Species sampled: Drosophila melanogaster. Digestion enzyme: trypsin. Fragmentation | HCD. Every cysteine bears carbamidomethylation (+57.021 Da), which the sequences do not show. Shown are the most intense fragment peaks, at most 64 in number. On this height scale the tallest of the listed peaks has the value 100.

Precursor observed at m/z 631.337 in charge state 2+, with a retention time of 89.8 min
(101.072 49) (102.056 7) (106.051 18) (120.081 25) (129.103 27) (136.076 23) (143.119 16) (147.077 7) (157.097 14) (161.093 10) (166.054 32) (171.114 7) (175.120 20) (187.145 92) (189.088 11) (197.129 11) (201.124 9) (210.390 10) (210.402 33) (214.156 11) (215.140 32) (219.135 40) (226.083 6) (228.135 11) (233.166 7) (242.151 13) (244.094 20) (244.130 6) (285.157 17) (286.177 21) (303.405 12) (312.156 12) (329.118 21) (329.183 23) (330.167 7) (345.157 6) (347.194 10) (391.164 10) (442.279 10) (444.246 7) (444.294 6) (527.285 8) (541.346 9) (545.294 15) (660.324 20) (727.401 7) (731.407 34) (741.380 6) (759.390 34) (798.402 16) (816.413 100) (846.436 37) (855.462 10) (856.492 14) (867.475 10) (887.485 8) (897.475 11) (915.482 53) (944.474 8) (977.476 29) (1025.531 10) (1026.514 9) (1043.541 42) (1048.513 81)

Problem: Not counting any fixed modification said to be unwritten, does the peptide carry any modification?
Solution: The answer is no.

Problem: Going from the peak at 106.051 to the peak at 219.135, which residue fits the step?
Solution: That is a gap of 113.084, so it matches leucine or isoleucine (L/I) (residue mass 113.084).

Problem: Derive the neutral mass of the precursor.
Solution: 1260.659 Da; that is (m/z − 1.00728) times 2.

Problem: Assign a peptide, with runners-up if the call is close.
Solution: TSDKLDVGVQLS (prob. 99%)

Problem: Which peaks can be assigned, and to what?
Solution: immonium Q 101.072; y1+ 106.051; a2+ 161.093; b2+ 189.088; y2-H2O+ 201.124; y2+ 219.135; GVQ internal 285.157; y3-H2O+ 329.183; y3-NH3+ 330.167; y3+ 347.194; SDKL internal 444.246; b5-H2O+ 527.285; b5+ 545.294; b6+ 660.324; b7-H2O+ 741.380; b7+ 759.390; b8-H2O+ 798.402; b8+ 816.413; a9+ 887.485; b9-H2O+ 897.475; b9+ 915.482; b10-H2O+ 1025.531; b10-NH3+ 1026.514; b10+ 1043.541

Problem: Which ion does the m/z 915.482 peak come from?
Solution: Peak m/z 915.482 -> b9+: the first 9 residues (TSDKLDVGV), charge 1+.